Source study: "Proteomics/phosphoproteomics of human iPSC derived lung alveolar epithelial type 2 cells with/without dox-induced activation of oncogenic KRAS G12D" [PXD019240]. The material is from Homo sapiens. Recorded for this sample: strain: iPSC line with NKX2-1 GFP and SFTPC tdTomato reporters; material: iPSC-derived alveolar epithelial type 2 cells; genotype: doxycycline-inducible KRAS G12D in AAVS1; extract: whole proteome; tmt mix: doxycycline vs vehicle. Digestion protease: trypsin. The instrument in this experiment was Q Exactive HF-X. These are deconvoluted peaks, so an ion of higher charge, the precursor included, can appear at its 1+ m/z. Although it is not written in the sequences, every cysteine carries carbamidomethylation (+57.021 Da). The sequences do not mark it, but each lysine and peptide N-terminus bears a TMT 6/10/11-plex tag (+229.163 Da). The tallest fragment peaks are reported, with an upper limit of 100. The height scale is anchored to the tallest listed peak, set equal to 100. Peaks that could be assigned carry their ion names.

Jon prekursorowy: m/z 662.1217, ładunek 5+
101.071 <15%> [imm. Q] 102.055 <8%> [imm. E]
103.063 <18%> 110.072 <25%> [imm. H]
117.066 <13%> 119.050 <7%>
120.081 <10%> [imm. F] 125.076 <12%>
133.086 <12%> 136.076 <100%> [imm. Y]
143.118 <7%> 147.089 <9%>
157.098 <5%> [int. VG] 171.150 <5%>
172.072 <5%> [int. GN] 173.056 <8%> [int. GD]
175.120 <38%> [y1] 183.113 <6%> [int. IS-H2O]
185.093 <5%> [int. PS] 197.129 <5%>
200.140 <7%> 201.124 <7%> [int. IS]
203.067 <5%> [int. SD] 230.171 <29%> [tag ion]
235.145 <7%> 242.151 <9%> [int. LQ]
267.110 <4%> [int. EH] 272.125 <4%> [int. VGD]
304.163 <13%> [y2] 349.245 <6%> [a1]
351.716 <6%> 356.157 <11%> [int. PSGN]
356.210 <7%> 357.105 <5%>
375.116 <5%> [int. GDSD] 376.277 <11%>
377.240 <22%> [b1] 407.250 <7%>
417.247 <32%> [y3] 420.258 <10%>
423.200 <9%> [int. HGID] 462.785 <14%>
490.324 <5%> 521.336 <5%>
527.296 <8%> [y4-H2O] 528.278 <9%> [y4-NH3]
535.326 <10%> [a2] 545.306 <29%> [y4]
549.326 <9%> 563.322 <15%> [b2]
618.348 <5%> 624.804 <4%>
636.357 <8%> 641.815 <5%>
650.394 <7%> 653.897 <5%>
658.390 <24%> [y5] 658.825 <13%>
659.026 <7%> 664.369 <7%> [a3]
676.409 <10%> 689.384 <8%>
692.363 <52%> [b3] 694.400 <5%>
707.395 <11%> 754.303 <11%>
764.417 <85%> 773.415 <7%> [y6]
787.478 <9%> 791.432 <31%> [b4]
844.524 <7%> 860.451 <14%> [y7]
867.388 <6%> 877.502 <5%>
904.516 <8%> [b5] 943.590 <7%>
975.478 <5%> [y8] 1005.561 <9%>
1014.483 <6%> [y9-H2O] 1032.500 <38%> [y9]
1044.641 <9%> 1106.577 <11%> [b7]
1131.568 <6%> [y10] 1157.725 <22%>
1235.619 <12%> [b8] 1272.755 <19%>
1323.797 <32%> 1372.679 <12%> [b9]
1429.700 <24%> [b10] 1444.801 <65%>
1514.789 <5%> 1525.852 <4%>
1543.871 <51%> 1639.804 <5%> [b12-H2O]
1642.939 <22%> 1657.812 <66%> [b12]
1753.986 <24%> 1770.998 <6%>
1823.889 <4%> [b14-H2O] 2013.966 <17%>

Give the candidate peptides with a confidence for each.
FWEVISDEHGIDPSGNYVGDSDLQLER - very strong

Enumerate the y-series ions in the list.
y1, y2, y3, y4, y5, y6, y7, y8, y9 and y10.